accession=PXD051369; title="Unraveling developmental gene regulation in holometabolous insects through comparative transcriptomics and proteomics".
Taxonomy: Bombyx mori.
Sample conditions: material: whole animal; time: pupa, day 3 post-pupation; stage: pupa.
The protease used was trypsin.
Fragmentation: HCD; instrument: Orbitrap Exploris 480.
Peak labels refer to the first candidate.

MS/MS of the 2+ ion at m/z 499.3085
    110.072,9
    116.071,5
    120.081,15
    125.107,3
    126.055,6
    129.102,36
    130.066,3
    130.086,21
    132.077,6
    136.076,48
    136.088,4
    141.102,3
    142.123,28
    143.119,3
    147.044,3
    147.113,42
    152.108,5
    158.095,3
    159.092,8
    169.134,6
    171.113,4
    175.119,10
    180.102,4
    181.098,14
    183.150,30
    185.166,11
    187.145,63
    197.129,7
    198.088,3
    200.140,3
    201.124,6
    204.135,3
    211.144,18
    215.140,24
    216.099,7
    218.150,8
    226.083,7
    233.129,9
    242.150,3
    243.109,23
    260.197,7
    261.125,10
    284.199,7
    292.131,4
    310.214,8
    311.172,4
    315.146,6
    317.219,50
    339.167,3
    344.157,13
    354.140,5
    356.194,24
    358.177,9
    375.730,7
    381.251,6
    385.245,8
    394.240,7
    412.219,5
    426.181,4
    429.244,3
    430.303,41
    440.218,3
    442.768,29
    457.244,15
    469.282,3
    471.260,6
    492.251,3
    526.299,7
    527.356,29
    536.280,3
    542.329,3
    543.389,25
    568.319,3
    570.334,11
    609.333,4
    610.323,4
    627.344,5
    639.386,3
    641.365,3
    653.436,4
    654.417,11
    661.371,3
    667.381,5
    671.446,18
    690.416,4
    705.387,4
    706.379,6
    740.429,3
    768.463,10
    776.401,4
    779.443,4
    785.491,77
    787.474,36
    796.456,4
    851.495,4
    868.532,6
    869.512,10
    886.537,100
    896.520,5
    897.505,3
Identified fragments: 147.113 y1 +K, 218.150 y2 +A, 317.219 y3 +V, 430.303 y4 +I, 527.356 y5 +P, 690.416 y6 +Y, 787.474 y7 +P, 394.240 y7^2, 442.768 y8^2 +P, 211.144 b2 +LP, 471.260 b4 +PY, 568.319 b5 +P, 851.495 b8 +IVA, 129.102 y1-18, 130.086 y1-17, 200.140 y2-18, 201.124 y2-17, 183.150 a2, 284.199 int. IVA, 310.214 int. PIV, 358.177 int. PPY, 381.251 int. PIVA, 570.334 int. PYPIV, 641.365 int. PYPIVA, 667.381 int. PPYPIV, 136.076 Imm-Y
Rank 1: LPPYPIVAK (0.99)
Formula: C50H80N10O11
Calculated monoisotopic mass: 996.6008 Da
Intensity explained: 38%
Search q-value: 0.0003
Stretches of unproven order: none